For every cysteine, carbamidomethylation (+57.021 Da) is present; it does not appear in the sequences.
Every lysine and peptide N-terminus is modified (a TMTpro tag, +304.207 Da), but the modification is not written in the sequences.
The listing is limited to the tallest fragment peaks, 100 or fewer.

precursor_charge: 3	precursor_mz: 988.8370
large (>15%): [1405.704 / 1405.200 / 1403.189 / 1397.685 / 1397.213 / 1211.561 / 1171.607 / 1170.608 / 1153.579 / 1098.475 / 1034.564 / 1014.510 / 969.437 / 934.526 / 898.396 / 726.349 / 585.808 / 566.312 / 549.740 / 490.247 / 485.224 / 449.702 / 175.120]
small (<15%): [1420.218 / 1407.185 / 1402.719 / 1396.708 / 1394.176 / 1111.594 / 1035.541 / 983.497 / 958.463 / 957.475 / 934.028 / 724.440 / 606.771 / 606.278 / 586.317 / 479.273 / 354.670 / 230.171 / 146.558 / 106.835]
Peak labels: 175.120 = y1 +R, 490.247 = y4 +PMS, 1170.608 = y11, 585.808 = y11^2, 934.028 = y18^2, 566.312 = b3 +SSS, 726.349 = b4 +C, 898.396 = b6 +GD, 969.437 = b7 +A, 1098.475 = b8 +E, 1211.561 = b9 +L, 957.475 = y9-17, 1153.579 = y11-17, 934.526 = y18^2+i, 1171.607 = y11+i
Top hit: SSSCGDAELLGQATLPVGSPSRPMSR - highly likely
Modifications: only the fixed ones
Formula: C116[13C]7H207N35[15N]2O43S2
Monoisotopic mass: 2963.4765 Da
Backbone bonds with an ion: 9 of 25
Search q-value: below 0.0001
Protein match: Phospholipid transfer protein C2CD2L (C2cd2l, Q80X80)
Position in protein: 356-381
Protein's organism: Mus musculus

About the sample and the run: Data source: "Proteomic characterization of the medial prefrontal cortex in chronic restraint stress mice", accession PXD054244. The biological source of the sample is Mus musculus. The sample: material: medial prefrontal cortex. Protease used: trypsin. Instrument: Orbitrap Fusion Lumos.